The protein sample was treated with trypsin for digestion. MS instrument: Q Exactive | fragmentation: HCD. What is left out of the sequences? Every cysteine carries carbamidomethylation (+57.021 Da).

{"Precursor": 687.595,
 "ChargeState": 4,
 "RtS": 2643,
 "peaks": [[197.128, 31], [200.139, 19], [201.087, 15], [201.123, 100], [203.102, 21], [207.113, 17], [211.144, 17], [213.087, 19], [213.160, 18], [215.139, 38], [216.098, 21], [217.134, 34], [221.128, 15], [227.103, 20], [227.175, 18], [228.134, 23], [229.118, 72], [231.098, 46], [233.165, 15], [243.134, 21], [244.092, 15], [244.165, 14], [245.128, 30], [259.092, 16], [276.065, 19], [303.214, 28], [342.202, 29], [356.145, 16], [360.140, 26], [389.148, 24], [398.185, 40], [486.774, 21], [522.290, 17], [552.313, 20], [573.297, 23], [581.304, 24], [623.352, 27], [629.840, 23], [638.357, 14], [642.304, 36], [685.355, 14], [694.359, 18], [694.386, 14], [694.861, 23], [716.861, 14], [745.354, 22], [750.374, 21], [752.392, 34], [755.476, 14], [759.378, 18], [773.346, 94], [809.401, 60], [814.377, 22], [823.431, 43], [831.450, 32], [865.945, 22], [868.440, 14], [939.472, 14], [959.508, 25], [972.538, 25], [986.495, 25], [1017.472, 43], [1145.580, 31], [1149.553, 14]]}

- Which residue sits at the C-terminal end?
  Residue: lysine (K).

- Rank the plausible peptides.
  M[Oxidation]LHPFMPFITEELWQHIYDRK, confident

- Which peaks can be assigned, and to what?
  197.128	b2-CH4SO+
303.214	y2+
360.140	int. TEE
398.185	b3+
573.297	y8++
581.304	y4+
629.840	y9++
642.304	b5+
685.355	y10-H2O++
694.359	y10++
694.386	y5+
694.861	y10++ iso1
745.354	b12++
750.374	y11-NH3++
773.346	b6+
809.401	y12++
831.450	y6+
865.945	y13++
939.472	y14++
959.508	y7+
1017.472	b8+
1145.580	y8+

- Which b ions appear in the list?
  b3, b5, b6, b8 and b12.

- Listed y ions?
  y2, y4, y5, y6, y7, y8, y9, y10, y12, y13 and y14.

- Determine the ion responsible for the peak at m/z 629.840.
  The identity of the m/z 629.840 peak is y9++: the last 9 residues (LWQHIYDRK), charge 2+.